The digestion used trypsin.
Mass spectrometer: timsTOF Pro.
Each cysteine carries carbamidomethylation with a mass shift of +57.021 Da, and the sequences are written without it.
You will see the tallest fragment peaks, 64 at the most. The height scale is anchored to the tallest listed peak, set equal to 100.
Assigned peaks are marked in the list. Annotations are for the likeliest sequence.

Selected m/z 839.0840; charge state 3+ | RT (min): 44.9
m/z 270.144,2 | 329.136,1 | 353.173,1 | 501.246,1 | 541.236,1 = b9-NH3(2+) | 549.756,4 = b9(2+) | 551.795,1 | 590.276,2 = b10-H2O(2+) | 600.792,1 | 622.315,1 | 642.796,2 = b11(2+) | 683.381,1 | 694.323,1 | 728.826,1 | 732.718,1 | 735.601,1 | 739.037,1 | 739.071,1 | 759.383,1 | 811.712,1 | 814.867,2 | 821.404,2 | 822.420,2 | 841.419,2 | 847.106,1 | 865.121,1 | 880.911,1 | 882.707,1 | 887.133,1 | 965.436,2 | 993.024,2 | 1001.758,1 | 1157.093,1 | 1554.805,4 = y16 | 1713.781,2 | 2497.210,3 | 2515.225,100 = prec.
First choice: WN(deam)TEDKVSHVSTGGGASLELLEGK
Conf.: 35%
Lower-ranked matches: WNTEDKVSHVSTGGGASLELLEGK selected as M+1, probability 10%
Neutral mass: 2514.230 Da